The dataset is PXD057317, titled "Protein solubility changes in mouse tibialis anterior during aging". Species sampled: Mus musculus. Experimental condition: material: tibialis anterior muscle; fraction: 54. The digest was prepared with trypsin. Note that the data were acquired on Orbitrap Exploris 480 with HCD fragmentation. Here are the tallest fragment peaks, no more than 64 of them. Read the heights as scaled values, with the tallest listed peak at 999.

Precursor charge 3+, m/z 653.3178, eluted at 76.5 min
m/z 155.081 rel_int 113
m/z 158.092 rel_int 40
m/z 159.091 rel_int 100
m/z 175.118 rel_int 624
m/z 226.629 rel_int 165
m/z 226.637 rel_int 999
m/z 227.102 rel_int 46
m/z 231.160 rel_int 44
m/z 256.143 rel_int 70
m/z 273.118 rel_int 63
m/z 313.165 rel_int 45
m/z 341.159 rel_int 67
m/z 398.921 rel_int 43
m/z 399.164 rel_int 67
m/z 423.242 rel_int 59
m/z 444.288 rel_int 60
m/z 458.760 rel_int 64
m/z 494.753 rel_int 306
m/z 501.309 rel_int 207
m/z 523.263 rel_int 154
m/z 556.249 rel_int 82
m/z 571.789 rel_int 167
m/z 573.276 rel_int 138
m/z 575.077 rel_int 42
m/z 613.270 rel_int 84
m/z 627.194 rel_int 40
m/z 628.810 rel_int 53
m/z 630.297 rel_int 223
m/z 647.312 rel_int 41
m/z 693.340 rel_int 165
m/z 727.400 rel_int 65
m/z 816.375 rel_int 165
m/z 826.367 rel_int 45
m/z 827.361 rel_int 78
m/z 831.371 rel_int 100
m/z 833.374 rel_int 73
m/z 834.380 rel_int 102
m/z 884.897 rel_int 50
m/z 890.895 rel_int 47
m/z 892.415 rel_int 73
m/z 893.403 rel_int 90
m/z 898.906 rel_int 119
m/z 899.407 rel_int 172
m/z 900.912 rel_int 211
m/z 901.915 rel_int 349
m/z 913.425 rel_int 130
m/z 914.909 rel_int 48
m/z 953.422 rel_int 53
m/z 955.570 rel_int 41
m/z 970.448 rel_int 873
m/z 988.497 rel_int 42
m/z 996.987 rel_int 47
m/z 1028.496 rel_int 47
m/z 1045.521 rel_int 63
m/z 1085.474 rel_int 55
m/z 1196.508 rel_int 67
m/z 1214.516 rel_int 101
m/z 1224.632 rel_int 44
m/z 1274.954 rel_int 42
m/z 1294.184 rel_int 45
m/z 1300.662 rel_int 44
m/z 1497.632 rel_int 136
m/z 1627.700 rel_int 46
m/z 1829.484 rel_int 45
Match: (+304.21)-RGPEEDGPWGPWDR
Est. probability: 99%
Competing matches: none
Modifications: a TMTpro tag on the N-terminus
Formula: C81[13C]7H125N23[15N]2O26
Calculated monoisotopic mass: 1956.9403 Da
Precursor mass error: -4.5 ppm
Intensity explained: 57%
Bond coverage: 9 of 13
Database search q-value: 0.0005
Protein's organism: Mus musculus
Stretches of unproven order: G2-E4, P11-D13
Assigned peaks: int(GP) (155.081); y1-NH3 (158.092); W immonium (159.091); y1 (175.118); int(PE) (227.102); b1 2+ (231.160); y2-NH3 (273.118); int(GPW) (341.159); int(PWD) (399.164); b6 2+ (494.753); b2-NH3 (501.309); b7 2+ (523.263); y4-NH3 (556.249); b8 2+ (571.789); y4 (573.276); y5-NH3 (613.270); y5 (630.297); prec-H2O 3+ (647.312); b10 2+ (693.340); b4-NH3 (727.400); y6 (816.375); b13 2+ (892.415); y7 (913.425); y8-NH3 (953.422); y8 (970.448); b6 (988.497); b7-NH3 (1028.496); b7 (1045.521); y9 (1085.474); y10-H2O (1196.508); y10 (1214.516); y13 (1497.632)